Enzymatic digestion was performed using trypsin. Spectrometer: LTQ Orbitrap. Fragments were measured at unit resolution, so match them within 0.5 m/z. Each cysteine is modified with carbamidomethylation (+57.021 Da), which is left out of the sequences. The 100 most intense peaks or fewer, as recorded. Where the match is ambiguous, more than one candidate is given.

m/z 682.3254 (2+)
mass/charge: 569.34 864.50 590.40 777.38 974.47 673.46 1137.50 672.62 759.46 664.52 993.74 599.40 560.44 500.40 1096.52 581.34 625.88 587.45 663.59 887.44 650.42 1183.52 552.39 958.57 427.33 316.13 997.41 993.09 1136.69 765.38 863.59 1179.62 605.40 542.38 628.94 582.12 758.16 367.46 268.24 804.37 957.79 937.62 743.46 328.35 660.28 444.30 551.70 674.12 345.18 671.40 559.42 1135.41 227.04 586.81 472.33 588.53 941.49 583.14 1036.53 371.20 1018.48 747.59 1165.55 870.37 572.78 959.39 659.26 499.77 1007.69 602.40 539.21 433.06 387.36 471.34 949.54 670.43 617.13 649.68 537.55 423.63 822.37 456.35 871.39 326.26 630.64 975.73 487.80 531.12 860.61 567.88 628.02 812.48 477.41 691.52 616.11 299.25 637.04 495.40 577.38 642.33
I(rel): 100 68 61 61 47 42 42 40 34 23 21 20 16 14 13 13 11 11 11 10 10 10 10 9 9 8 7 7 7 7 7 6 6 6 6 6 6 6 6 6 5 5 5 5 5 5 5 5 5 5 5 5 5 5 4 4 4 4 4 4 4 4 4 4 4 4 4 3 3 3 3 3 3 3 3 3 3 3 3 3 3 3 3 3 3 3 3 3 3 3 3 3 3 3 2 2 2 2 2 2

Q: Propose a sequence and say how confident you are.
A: ILYSQCGDVM(ox)R(+6)
Est. probability: 99%

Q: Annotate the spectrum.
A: 328.35 is y2+ | 427.33 is y3+ | 477.41 is b4+ | 542.38 is y4+ | 560.44 is y9-H2O++ | 569.34 is y9++ | 581.34 is y5-H2O+ | 587.45 is b5-H2O+ | 588.53 is b5-H2O+ iso1 | 599.40 is y5+ | 605.40 is b5+ | 625.88 is y10++ | 673.46 is p-H2O++ | 759.46 is y6+ | 765.38 is b6+ | 804.37 is b7-H2O+ | 822.37 is b7+ | 870.37 is y7-NH3+ | 887.44 is y7+ | 974.47 is y8+ | 1018.48 is b9-H2O+ | 1036.53 is b9+ | 1137.50 is y9+ | 1165.55 is b10-H2O+ | 1183.52 is b10+

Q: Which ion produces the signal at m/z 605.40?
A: The peak at m/z 605.40 is the ion b5+, which here means the first 5 residues (ILYSQ), charge 1+.

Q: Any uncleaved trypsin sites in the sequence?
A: It has none.

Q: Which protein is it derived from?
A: Myosin light polypeptide 6 (Myl6, Q60605), residues 27 to 37.